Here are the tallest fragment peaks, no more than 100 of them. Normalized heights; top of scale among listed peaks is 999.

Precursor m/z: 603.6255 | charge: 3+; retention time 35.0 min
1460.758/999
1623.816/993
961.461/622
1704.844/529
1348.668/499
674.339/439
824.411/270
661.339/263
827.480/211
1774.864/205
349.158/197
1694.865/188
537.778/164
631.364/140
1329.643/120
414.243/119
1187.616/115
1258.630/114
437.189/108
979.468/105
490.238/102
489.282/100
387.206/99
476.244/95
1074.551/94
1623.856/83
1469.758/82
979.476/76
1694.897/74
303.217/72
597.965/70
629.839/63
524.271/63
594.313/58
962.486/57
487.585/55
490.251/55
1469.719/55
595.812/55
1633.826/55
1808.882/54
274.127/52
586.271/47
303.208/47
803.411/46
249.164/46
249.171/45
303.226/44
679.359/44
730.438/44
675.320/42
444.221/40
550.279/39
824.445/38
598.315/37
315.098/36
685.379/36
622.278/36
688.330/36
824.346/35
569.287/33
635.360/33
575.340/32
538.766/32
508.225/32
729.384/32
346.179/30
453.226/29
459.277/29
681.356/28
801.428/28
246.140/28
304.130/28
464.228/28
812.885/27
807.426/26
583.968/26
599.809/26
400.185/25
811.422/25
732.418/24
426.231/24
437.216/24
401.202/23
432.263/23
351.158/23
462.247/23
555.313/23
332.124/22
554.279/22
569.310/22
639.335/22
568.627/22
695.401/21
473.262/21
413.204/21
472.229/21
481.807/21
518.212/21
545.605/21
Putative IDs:
1) NAYIC(+57.02)LIHYGDGEKR (prob. 99%)
Monoisotopic mass: 1807.8676 Da; Error: -7.1 ppm; Bond coverage: 12 of 14; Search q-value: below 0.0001
Assigned peaks:
y2	303.217
y3	432.263
y4	489.282
y6	661.339
y7	824.411
y8	961.461
y9	1074.551
y9++	537.778
y10	1187.616
y10++	594.313
y11++	674.339
y12	1460.758
y12+++	487.585
y13	1623.816
y14	1694.865
b3	349.158
b4	462.247
b5	622.278
y3-H2O	414.243
y8-H2O++	472.229
y11-H2O	1329.643
y13-H2O++	803.411
b3-NH3	332.124
b4-H2O	444.221
prec-NH3+++	597.965
IC(+57.02) internal	274.127
YIC(+57.02) internal	437.189
C(+57.02)LIH internal	524.271
YIC(+57.02)L internal	550.279

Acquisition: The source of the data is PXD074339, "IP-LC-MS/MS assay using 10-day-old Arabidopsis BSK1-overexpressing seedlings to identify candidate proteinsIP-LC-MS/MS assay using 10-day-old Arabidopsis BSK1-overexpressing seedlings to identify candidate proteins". Derived from Arabidopsis thaliana. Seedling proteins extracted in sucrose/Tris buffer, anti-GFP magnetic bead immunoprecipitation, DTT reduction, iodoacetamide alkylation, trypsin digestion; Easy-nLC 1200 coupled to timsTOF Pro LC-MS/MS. Experimental condition: material: seedlings; time: 10 days; extract: anti-GFP immunoprecipitation. The proteins underwent trypsin digestion. Tandem mass spectra were obtained on timsTOF Pro by means of CID fragmentation.